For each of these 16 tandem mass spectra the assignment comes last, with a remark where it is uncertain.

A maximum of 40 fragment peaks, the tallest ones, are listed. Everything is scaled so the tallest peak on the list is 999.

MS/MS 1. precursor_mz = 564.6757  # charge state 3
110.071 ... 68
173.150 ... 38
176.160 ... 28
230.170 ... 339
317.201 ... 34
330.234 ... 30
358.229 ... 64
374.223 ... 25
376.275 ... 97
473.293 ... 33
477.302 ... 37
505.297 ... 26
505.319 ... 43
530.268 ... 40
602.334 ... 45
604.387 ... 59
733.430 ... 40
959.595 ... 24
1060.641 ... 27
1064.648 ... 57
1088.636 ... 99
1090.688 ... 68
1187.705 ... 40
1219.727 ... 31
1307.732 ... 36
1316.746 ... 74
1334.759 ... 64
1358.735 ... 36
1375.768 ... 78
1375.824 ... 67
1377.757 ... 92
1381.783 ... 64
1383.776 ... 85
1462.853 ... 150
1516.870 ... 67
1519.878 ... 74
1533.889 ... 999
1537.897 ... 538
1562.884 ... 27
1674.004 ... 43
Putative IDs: {"(tmt)-SGVEK(tmt)EVEK(tmt)": "near certain, 99%"}
PTMs: a TMT 6/10/11-plex tag on the N-terminus, a TMT 6/10/11-plex tag on K5 and a TMT 6/10/11-plex tag on K9
Intensity explained: 29%
Protein's organism: Homo sapiens
Assignments:
- 230.170: tag ion
- 317.201: b1
- 374.223: b2
- 376.275: y1
- 473.293: b3
- 505.319: y2
- 602.334: b4
- 604.387: y3
- 733.430: y4
- 959.595: b5
- 1060.641: a6
- 1088.636: b6
- 1090.688: y5
- 1187.705: b7
- 1219.727: y6
- 1316.746: b8
- 1375.824: y8

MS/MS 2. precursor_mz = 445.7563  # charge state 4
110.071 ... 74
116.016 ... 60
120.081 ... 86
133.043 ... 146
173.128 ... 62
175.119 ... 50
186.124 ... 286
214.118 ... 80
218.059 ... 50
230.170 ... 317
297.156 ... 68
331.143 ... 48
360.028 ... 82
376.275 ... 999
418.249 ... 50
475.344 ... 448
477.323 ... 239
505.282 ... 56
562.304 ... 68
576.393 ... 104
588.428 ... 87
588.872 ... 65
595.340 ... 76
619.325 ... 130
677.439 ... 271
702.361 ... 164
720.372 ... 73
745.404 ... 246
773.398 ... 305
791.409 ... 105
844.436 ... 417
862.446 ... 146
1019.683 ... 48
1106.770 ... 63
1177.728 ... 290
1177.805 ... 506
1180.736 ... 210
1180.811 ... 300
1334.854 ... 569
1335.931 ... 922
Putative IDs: {"(tmt)-STSGGTAALGC(cam)LVK(tmt)": "near certain, 99%"}
PTMs: a TMT 6/10/11-plex tag on the N-terminus, carbamidomethylation on C11 and a TMT 6/10/11-plex tag on K14
Intensity explained: 43%
Assignments:
- 133.043: C(cam) immonium
- 230.170: tag ion
- 331.143: internal LGC(cam)
- 376.275: y1
- 418.249: b2
- 475.344: y2
- 505.282: b3
- 562.304: b4
- 588.428: y3
- 619.325: b5
- 702.361: b6-H2O
- 720.372: b6
- 773.398: b7-H2O
- 791.409: b7
- 844.436: b8-H2O
- 862.446: b8

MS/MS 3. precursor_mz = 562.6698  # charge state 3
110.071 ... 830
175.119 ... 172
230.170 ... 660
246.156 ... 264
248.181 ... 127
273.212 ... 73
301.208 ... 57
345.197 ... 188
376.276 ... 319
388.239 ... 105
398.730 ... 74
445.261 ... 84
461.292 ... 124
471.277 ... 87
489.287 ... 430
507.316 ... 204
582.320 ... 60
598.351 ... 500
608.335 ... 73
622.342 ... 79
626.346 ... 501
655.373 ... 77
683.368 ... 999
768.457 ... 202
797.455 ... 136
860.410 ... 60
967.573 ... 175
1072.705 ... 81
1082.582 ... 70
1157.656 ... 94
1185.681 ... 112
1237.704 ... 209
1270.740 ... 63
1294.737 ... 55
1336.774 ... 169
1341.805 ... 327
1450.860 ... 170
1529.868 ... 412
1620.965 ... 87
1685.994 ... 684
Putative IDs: {"(tmt)-DPGDK(tmt)VSILQR": "very likely, 90%"}
PTMs: a TMT 6/10/11-plex tag on the N-terminus and a TMT 6/10/11-plex tag on K5
Intensity explained: 26%
Protein's organism: Homo sapiens
Assignments:
- 175.119: y1
- 230.170: tag ion
- 345.197: b1
- 471.277: a3
- 1072.705: y7
- 1157.656: b7
- 1270.740: b8
- 1341.805: y10
- 1685.994: parent

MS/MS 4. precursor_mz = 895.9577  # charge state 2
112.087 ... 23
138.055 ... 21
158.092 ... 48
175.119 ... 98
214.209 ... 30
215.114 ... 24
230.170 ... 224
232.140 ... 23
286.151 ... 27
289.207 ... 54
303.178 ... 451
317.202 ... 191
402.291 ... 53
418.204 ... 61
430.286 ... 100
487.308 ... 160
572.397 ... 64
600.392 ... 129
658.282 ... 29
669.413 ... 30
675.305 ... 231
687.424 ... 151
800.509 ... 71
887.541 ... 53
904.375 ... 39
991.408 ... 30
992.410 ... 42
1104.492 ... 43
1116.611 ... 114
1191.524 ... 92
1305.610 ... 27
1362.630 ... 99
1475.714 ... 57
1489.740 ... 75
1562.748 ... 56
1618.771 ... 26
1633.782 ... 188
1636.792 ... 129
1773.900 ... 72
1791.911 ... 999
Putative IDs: {"(tmt)-SLGLSLSGGDQEDAGR": "near certain, 99%"}
PTMs: a TMT 6/10/11-plex tag on the N-terminus
Intensity explained: 59%
Protein's organism: Homo sapiens
Assignments:
- 112.087: R-NH3 immonium
- 158.092: y1-NH3
- 175.119: y1
- 215.114: y2-NH3
- 230.170: tag ion
- 232.140: y2
- 286.151: y3-NH3
- 289.207: a1
- 303.178: y3
- 317.202: b1
- 402.291: a2
- 418.204: y4
- 430.286: b2
- 487.308: b3
- 572.397: a4
- 600.392: b4
- 658.282: y6-NH3
- 669.413: b5-H2O
- 675.305: y6
- 687.424: b5
- 800.509: b6
- 887.541: b7
- 904.375: y9
- 991.408: y10
- 1104.492: y11
- 1116.611: b10
- 1191.524: y12

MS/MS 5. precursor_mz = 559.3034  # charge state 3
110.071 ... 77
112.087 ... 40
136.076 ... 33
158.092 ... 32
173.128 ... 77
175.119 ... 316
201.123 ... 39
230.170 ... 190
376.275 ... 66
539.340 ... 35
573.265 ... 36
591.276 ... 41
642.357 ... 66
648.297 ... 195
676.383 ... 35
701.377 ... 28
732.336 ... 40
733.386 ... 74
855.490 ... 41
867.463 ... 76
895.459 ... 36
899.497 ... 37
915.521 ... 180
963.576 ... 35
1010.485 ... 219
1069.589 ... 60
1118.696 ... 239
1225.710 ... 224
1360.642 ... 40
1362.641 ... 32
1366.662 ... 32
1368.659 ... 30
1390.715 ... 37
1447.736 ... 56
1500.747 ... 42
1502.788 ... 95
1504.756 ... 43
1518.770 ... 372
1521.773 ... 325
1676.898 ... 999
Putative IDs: {"(tmt)-GC(cam)GSGLPGK(tmt)NDR": "very likely, 90%"}
PTMs: a TMT 6/10/11-plex tag on the N-terminus, carbamidomethylation on C2 and a TMT 6/10/11-plex tag on K9
Intensity explained: 22%
Protein's organism: Homo sapiens
Assignments:
- 112.087: R-NH3 immonium
- 158.092: y1-NH3
- 175.119: y1
- 230.170: tag ion
- 573.265: b4-H2O
- 591.276: b4
- 648.297: b5
- 915.521: y6

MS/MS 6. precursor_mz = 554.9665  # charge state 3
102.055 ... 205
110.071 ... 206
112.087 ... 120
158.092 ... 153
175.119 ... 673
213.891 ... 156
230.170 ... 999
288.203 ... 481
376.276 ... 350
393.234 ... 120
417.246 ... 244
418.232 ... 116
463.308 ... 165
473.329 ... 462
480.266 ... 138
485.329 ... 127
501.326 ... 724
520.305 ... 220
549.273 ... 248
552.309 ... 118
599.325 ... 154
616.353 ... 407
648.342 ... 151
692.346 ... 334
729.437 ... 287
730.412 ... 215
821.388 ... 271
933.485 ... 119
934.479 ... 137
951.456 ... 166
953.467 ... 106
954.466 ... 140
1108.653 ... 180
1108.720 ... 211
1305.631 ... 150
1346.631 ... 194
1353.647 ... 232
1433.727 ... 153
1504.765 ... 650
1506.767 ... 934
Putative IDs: {"(tmt)-GMMVERPC(cam)PK(tmt)": "very likely, 90%"}
PTMs: a TMT 6/10/11-plex tag on the N-terminus, carbamidomethylation on C8 and a TMT 6/10/11-plex tag on K10
Intensity explained: 27%
Protein's organism: Homo sapiens
Assignments:
- 102.055: E immonium
- 112.087: R-NH3 immonium
- 230.170: tag ion
- 376.276: y1
- 418.232: b2
- 473.329: y2
- 549.273: b3
- 648.342: b4
- 730.412: y4
- 933.485: b6

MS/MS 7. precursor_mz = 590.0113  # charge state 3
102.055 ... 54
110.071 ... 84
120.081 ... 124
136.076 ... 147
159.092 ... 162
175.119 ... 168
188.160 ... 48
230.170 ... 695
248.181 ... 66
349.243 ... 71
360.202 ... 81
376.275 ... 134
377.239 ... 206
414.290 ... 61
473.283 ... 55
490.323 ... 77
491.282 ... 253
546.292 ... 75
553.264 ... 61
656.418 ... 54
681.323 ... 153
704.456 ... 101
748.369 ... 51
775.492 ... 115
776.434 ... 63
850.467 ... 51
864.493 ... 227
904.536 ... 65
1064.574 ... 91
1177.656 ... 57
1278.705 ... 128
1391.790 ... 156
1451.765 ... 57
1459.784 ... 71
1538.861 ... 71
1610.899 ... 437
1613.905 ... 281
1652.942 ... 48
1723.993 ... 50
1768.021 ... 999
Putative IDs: {"(tmt)-FITLAEAC(cam)TK(tmt)R": "near certain, 99%"}
PTMs: a TMT 6/10/11-plex tag on the N-terminus, carbamidomethylation on C8 and a TMT 6/10/11-plex tag on K10
Intensity explained: 57%
Protein's organism: Homo sapiens
Assignments:
- 102.055: E immonium
- 120.081: F immonium
- 175.119: y1
- 230.170: tag ion
- 349.243: a1
- 377.239: b1
- 490.323: b2
- 704.456: b4
- 775.492: b5
- 776.434: y4-NH3
- 864.493: y5
- 904.536: b6
- 1064.574: y7
- 1177.656: y8
- 1278.705: y9
- 1391.790: y10
- 1768.021: parent

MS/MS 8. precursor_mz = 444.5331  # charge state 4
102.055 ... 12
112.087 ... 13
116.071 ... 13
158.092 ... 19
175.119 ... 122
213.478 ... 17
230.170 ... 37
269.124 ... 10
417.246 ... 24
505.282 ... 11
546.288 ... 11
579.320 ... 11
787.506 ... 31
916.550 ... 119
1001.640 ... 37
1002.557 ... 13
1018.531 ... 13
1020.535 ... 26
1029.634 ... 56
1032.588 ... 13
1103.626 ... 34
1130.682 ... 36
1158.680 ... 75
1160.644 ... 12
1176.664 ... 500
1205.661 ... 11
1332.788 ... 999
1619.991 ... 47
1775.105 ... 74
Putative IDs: {"(tmt)-K(tmt)AQLEQSK(tmt)R": "toss-up, 60%"}
Assignments:
- 102.055: E immonium
- 112.087: R-NH3 immonium
- 158.092: y1-NH3
- 175.119: y1
- 230.170: tag ion
- 1775.105: parent

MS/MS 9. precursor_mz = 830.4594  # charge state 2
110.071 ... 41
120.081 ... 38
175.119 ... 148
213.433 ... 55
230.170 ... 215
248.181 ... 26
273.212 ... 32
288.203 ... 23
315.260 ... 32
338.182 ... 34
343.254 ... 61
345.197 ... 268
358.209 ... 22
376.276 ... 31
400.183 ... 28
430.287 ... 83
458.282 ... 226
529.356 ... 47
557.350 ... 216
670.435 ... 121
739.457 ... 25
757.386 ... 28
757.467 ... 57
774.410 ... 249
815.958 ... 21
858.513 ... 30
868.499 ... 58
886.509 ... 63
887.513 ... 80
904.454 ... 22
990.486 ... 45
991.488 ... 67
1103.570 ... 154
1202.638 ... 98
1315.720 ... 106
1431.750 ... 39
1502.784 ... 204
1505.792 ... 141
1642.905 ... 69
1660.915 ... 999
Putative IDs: {"(tmt)-DLVLSEPSSQSLR": "near certain, 99%"}
PTMs: a TMT 6/10/11-plex tag on the N-terminus
Intensity explained: 54%
Protein's organism: Homo sapiens
Assignments:
- 175.119: y1
- 230.170: tag ion
- 288.203: y2
- 345.197: b1
- 358.209: y3-NH3
- 400.183: internal PSSQ
- 430.287: a2
- 458.282: b2
- 529.356: a3
- 557.350: b3
- 670.435: b4
- 739.457: b5-H2O
- 757.386: y7-NH3
- 757.467: b5
- 774.410: y7
- 858.513: a6
- 868.499: b6-H2O
- 886.509: b6
- 990.486: y9
- 1103.570: y10
- 1202.638: y11
- 1315.720: y12

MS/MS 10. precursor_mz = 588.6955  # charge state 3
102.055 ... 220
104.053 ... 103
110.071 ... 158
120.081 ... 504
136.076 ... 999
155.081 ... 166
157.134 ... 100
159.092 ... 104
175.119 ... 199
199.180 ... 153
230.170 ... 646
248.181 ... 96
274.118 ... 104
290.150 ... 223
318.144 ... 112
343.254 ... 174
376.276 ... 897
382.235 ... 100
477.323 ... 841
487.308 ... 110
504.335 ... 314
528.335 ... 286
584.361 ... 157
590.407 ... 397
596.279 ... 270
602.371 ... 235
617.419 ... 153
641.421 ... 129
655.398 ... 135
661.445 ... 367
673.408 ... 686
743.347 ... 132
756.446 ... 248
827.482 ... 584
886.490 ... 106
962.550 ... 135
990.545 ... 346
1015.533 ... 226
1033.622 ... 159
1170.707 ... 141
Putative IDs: {"(tmt)-LTASAPGYLAITK(tmt)": "near certain, 99%"}
PTMs: a TMT 6/10/11-plex tag on the N-terminus and a TMT 6/10/11-plex tag on K13
Intensity explained: 61%
Protein's organism: Homo sapiens
Assignments:
- 136.076: Y immonium
- 155.081: internal PG
- 230.170: tag ion
- 318.144: internal PGY
- 343.254: b1
- 376.276: y1
- 477.323: y2
- 584.361: b4-H2O
- 590.407: y3
- 602.371: b4
- 655.398: b5-H2O
- 661.445: y4
- 673.408: b5
- 827.482: b7
- 962.550: a8
- 990.545: b8

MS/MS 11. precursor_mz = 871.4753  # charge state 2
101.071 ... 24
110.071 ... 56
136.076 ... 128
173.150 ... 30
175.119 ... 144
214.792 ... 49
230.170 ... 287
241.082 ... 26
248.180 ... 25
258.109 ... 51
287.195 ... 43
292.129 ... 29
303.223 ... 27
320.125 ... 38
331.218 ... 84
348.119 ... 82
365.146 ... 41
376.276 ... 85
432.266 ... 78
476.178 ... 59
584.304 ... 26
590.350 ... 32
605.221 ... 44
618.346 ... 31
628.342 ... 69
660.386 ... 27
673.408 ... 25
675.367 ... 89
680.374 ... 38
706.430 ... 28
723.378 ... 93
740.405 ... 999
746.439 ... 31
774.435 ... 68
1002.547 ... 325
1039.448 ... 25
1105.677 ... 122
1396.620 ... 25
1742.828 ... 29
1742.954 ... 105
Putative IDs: {"(tmt)-TTWGVLDPPVGNTR": "near certain, 99%"}
PTMs: a TMT 6/10/11-plex tag on the N-terminus
Intensity explained: 63%
Protein's organism: Homo sapiens
Assignments:
- 175.119: y1
- 230.170: tag ion
- 303.223: a1
- 331.218: b1
- 432.266: b2
- 590.350: a3
- 618.346: b3
- 675.367: b4
- 723.378: y7-NH3
- 740.405: y7
- 746.439: a5
- 774.435: b5
- 1002.547: b7

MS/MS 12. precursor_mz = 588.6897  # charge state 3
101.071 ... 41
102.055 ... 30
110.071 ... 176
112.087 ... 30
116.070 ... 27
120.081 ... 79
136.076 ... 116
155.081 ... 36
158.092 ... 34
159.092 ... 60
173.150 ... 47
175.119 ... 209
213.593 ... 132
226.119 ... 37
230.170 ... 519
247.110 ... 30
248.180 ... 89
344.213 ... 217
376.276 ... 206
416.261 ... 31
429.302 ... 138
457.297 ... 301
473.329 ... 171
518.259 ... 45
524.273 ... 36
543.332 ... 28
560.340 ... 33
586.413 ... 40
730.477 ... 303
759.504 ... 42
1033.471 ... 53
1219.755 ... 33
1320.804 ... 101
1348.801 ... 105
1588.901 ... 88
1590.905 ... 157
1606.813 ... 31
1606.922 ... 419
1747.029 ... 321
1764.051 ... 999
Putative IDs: {"(tmt)-RK(tmt)EFLSELQR": "very likely, 90%"}
PTMs: a TMT 6/10/11-plex tag on the N-terminus and a TMT 6/10/11-plex tag on K2
Intensity explained: 40%
Protein's organism: Homo sapiens
Assignments:
- 101.071: Q immonium
- 102.055: E immonium
- 112.087: R-NH3 immonium
- 120.081: F immonium
- 158.092: y1-NH3
- 175.119: y1
- 230.170: tag ion
- 416.261: y3
- 1219.755: b6
- 1320.804: a7
- 1348.801: b7
- 1764.051: parent

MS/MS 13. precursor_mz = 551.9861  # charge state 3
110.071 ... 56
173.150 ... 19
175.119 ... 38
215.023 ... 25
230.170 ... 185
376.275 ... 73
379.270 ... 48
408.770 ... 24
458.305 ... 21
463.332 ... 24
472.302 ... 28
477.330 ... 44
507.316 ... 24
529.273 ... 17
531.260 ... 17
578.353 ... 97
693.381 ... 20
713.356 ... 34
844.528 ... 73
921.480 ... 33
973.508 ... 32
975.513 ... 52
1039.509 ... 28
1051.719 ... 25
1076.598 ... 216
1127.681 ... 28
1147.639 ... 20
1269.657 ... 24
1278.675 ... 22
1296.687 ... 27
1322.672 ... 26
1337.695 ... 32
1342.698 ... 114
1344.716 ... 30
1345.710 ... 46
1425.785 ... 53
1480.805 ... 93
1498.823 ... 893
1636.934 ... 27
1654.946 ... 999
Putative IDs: {"(tmt)-GTSK(tmt)EDAMK(tmt)": "very likely, 90%"}
PTMs: a TMT 6/10/11-plex tag on the N-terminus, a TMT 6/10/11-plex tag on K4 and a TMT 6/10/11-plex tag on K9
Intensity explained: 18%
Protein's organism: Homo sapiens
Assignments:
- 230.170: tag ion
- 376.275: y1
- 507.316: y2
- 578.353: y3
- 693.381: y4
- 1076.598: b6
- 1147.639: b7
- 1278.675: b8

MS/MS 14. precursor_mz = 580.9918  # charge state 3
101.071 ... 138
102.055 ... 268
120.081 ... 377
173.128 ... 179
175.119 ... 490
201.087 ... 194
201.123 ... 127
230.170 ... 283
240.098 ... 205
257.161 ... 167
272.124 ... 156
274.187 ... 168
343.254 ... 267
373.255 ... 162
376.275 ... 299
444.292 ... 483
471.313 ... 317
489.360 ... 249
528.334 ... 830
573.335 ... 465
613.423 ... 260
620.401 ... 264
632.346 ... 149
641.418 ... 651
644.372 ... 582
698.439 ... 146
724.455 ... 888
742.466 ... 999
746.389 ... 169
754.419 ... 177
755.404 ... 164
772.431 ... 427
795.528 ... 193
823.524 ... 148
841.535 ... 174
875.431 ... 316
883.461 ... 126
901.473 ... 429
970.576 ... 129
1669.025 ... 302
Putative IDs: {"(tmt)-TTAENEFVMLK(tmt)": "very likely, 90%"}
PTMs: a TMT 6/10/11-plex tag on the N-terminus and a TMT 6/10/11-plex tag on K11
Intensity explained: 19%
Protein's organism: Homo sapiens
Assignments:
- 102.055: E immonium
- 120.081: F immonium
- 230.170: tag ion
- 376.275: y1
- 489.360: y2
- 620.401: y3
- 632.346: b4
- 746.389: b5
- 875.431: b6

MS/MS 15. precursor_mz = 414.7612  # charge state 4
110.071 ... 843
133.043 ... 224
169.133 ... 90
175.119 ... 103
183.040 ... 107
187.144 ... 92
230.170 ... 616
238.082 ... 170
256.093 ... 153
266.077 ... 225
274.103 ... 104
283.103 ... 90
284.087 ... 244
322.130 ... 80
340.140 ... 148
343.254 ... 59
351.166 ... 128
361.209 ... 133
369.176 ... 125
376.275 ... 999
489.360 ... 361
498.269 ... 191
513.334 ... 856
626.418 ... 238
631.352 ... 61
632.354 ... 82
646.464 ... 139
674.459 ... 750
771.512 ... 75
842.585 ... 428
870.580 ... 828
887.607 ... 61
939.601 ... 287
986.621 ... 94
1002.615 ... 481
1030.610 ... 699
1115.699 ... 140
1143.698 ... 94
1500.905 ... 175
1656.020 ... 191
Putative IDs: {"(tmt)-SK(tmt)PVC(cam)IHK(tmt)": "near certain, 99%"}
PTMs: a TMT 6/10/11-plex tag on the N-terminus, a TMT 6/10/11-plex tag on K2, carbamidomethylation on C5 and a TMT 6/10/11-plex tag on K8
Intensity explained: 69%
Protein's organism: Homo sapiens
Assignments:
- 110.071: H immonium
- 133.043: C(cam) immonium
- 230.170: tag ion
- 376.275: y1
- 513.334: y2
- 626.418: y3
- 646.464: a2
- 674.459: b2
- 771.512: b3
- 842.585: a4
- 870.580: b4
- 1002.615: a5
- 1030.610: b5
- 1115.699: a6
- 1143.698: b6
- 1656.020: parent

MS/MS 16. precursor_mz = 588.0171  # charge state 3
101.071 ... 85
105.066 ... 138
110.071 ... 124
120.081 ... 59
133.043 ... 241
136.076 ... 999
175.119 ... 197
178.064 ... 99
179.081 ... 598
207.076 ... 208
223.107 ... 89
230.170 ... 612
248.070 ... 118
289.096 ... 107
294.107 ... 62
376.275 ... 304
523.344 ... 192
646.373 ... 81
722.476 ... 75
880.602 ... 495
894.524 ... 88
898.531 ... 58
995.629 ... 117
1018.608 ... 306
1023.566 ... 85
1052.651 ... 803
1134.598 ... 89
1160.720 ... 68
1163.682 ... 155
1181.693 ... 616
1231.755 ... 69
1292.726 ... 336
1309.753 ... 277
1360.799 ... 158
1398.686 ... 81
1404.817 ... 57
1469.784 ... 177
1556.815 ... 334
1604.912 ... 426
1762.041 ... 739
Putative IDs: {"(tmt)-QGK(tmt)LFGAAEVQR": "very likely, 90%"}
PTMs: a TMT 6/10/11-plex tag on the N-terminus and a TMT 6/10/11-plex tag on K3
Intensity explained: 21%
Protein's organism: Homo sapiens
Assignments:
- 101.071: Q immonium
- 120.081: F immonium
- 175.119: y1
- 230.170: tag ion
- 1160.720: b7
- 1231.755: b8
- 1360.799: b9
- 1404.817: y11
- 1762.041: parent

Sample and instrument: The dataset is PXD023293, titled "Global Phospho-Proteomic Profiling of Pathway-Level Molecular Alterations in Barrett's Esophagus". The sample was taken from Homo sapiens. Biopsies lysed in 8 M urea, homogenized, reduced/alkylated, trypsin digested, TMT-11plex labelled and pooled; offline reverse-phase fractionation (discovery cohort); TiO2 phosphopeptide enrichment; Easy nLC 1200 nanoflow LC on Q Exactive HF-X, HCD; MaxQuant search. Enzymatic digestion was performed using trypsin. Mass spectrometer used: Q Exactive HF-X. Fragment m/z values are singly charged equivalents where a charge could be assigned, and as recorded otherwise.